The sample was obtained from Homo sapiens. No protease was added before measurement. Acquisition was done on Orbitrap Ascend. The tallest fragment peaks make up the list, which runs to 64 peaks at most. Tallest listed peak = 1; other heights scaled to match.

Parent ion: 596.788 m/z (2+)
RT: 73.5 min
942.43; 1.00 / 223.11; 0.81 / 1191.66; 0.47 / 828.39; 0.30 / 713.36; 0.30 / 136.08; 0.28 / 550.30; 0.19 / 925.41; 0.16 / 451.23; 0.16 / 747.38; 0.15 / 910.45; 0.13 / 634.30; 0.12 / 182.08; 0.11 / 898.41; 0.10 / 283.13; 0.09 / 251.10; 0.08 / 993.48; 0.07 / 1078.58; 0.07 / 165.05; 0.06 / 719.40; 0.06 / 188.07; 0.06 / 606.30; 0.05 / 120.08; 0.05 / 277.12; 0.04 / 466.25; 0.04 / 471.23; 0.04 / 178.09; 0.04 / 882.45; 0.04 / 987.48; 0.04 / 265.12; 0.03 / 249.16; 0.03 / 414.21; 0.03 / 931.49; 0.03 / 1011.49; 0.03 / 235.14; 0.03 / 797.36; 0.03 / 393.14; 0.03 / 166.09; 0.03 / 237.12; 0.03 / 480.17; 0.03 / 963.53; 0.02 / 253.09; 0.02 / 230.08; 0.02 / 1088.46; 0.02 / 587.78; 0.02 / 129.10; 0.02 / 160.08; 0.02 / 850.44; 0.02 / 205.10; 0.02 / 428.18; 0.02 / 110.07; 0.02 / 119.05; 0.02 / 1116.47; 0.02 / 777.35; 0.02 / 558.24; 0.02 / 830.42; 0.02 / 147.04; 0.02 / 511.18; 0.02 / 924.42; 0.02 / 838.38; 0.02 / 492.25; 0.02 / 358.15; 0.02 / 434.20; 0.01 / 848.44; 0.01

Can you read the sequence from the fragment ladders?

The 2+ precursor at m/z 596.788 corresponds to a neutral mass of 1191.561 Da.

b series, reading in from the N-terminus, initial value a proton (1.007):
b(n) 414.21: +413.20 = an unresolved gap
b(n) 471.23: +57.02 = G
b(n) 634.30: +163.07 = Y
b(n) 747.38: +113.08 = L/I
b(n) 910.45: +163.07 = Y
b(n) 1011.49: +101.04 = T
MH+ less water exceeds the last b ion by 163.07, corresponding to Y

So far the sequence reads [gap 413.20]GYLYTY, with masses in place of the unread parts. L = Leu or Ile.

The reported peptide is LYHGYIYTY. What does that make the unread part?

413.20: LYH, 413.206 by calculation
Total: 1191.560 Da calculated, 1191.561 Da from the precursor.

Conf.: 99%
Peak annotations: 110.07 (imm. H) | 136.08 (imm. Y) | 182.08 (y1) | 249.16 (a2) | 265.12 (y2-H2O) | 283.13 (y2) | 358.15 (YHG internal) | 414.21 (b3) | 428.18 (y3-H2O) | 471.23 (b4) | 587.78 (precursor-H2O++) | 606.30 (a5) | 634.30 (b5) | 747.38 (b6) | 882.45 (a7) | 898.41 (y7-H2O) | 910.45 (b7) | 993.48 (b8-H2O) | 1011.49 (b8)
Likely also present: SYNDYVREF (2+, m/z 596.77): 166.09 (y1) | 251.10 (b2) | 451.23 (y3) | 480.17 (b4) | 550.30 (y4) | 713.36 (y5) | 828.39 (y6) | 942.43 (y7)